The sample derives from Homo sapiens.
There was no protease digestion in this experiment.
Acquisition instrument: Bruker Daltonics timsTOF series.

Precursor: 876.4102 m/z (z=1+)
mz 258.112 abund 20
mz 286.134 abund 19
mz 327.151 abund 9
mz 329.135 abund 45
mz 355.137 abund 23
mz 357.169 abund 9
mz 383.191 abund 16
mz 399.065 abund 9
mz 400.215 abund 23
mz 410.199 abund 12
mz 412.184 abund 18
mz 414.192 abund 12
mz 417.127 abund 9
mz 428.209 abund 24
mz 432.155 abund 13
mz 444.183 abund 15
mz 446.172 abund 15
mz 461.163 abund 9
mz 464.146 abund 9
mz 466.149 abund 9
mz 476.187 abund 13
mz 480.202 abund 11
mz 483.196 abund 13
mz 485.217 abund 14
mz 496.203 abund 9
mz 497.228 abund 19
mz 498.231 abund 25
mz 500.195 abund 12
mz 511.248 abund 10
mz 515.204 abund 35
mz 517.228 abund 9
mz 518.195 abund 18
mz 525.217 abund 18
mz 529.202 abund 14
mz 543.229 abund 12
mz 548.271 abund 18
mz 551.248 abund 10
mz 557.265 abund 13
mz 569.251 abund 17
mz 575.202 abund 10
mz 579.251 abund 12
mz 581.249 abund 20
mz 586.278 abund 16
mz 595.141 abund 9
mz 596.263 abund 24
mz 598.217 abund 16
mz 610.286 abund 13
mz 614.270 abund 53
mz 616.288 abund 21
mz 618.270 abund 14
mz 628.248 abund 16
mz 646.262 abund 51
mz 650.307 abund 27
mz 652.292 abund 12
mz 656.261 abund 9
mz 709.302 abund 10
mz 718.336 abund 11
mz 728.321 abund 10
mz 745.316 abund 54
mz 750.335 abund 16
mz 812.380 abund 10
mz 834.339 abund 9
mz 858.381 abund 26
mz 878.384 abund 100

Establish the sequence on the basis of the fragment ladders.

The precursor at m/z 876.4102, charge 1+, has a neutral mass of 875.403 Da.

b fragments, read from the N-terminus, starting with one proton (1.007):
b? 258.112: +257.105 = a mass that would fit A + W, or E + Q
b? 329.135: +71.023 = A
b? 428.209: +99.074 = V
b? 543.229: +115.020 = D
b? 614.270: +71.041 = A
b? 745.316: +131.046 = M
Going from the last b ion to the whole peptide (MH+ minus water): 113.08 = L/I

Together the steps give [257.105 Da]AVDAML, with each open stretch written as its mass. Leu and Ile weigh the same, so both are written L.

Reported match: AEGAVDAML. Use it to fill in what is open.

- AEG: calculated 257.101, observed 257.105
Calculated mass 875.406 Da; observed 875.403 Da.

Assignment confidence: 99%
What each peak is:
b3	258.112
int. AVD	286.134
b4	329.135
int. EGAV	357.169
a5	400.215
b5-H2O	410.199
b5	428.209
b6-H2O	525.217
b6	543.229
y5	548.271
a7	586.278
b7-H2O	596.263
b7	614.270
b8	745.316
p-H2O	858.381